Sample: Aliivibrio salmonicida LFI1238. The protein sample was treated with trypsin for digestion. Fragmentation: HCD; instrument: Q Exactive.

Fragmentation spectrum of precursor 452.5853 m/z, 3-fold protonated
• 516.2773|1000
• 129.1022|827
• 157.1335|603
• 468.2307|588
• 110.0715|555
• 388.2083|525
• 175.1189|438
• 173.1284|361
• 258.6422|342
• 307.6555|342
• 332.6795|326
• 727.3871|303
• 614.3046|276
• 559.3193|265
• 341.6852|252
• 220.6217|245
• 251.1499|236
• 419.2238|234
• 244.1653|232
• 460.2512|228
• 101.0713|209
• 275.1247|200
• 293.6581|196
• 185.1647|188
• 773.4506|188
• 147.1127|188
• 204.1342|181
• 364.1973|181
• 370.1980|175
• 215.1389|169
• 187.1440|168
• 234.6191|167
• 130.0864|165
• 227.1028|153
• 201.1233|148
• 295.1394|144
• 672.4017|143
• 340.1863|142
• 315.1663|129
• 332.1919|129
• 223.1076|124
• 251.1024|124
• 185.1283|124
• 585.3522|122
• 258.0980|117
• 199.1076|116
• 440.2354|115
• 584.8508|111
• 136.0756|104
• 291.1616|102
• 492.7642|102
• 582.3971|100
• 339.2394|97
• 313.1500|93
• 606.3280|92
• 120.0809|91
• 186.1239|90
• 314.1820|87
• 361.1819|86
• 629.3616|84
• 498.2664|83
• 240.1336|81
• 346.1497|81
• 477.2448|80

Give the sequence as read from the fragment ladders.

For precursor m/z 452.5853 and charge 3+: neutral mass 1354.734 Da.

The y series goes from the C-terminus, and its starting value is water plus a proton (19.018):
y1 147.1127: +128.0949 = K
y2 204.1342: +57.0215 = G
y3 332.1919: +128.0577 = Q
y4 419.2238: +87.0319 = S
y5 516.2773: +97.0535 = P
y6 629.3616: +113.0843 = L/I
Delta (MH+ - last y): 726.38 = unidentified residues

Beginning at a proton (1.007), read the b ions from the N-terminus:
b2 251.1499: +250.1426 = a gap (could be H + L/I, in either order)
b3 388.2083: +137.0584 = H
b5 614.3046: +226.0963 = a gap (could be E + P, in either order)
b6 727.3871: +113.0825 = L/I

From these steps alone: <250.1426>H<226.0963>LLPSQGK. Mass does not tell L from I, so L stands for either.

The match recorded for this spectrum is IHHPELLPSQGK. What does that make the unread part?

250.1426: IH, 250.143 by calculation
226.0963: PE, 226.095 by calculation
The peptide's calculated mass is 1354.736 Da.

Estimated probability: 0.99
Labelled peaks:
* 147.1127 = y1
* 204.1342 = y2
* 332.1919 = y3
* 419.2238 = y4
* 516.2773 = y5
* 258.6422 = y5 2+
* 629.3616 = y6
* 251.1499 = b2
* 388.2083 = b3
* 614.3046 = b5
* 307.6555 = b5 2+
* 727.3871 = b6
* 364.1973 = b6 2+
* 129.1022 = y1-H2O
* 130.0864 = y1-NH3
* 186.1239 = y2-H2O
* 314.1820 = y3-H2O
* 315.1663 = y3-NH3
* 498.2664 = y5-H2O
* 370.1980 = b3-H2O
* 295.1394 = int PSQ-H2O
* 313.1500 = int PSQ
* 340.1863 = int PEL
* 477.2448 = int HPEL
* 101.0713 = immonium Q
* 110.0715 = immonium H